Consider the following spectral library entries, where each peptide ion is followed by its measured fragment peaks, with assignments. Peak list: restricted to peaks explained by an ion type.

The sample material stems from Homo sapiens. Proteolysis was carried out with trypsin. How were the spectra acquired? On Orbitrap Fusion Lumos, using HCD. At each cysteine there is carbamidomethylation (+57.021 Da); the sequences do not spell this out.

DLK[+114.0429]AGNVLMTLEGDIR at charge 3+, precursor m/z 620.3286
175.1185 12 y1
201.1233 41 a2
288.2034 94 y2
460.2522 42 y4
471.2542 18 b3
589.2946 64 y5
702.3785 59 y6
795.4045 15 b7-NH3
803.4246 100 y7
812.4329 43 b7
925.5144 20 b8
934.4644 80 y8
1047.5652 18 y9
Probability correct: 0.99

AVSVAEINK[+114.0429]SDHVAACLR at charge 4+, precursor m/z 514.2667
171.1132 37 b2
175.1181 52 y1
590.3114 61 y5
635.8266 43 y10 2+
692.8446 36 y11 2+
693.3508 36 y11 2+ isotope
749.3818 76 y12 2+
813.8958 36 y13 2+
814.4039 44 y13 2+ isotope
849.4216 100 y14 2+
1028.5137 40 y9
Probability correct: 0.99

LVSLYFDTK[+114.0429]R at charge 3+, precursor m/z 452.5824
120.0803 93 imm(F)
136.0752 95 imm(Y)
173.1280 69 int(SL-CO)
175.1182 29 y1
185.1644 83 a2
187.1071 9 int(VS)
201.1233 31 int(SL)
213.1596 26 b2
282.1821 12 b3-H2O
283.1436 38 int(YF-CO)
300.1916 12 b3
311.1366 9 int(YF)
364.1859 18 int(SLY)
390.7031 7 y5 2+
417.2571 16 y2
518.3066 44 y3
558.3272 7 b5-H2O
633.3325 78 y4
780.4001 100 y5
943.4642 73 y6
Probability correct: 0.99

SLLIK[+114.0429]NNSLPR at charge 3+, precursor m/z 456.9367
173.1279 100 a2
175.1185 20 y1
199.1802 25 int(LL-CO)
201.1227 35 b2
227.1735 8 int(LL)
272.1718 36 y2
314.2090 8 b3
385.2551 17 y3
471.7611 15 y7 2+
472.2842 22 y4
528.3001 11 y8 2+
586.3370 18 y5
700.3753 34 y6
942.5114 35 y7
Probability correct: 0.99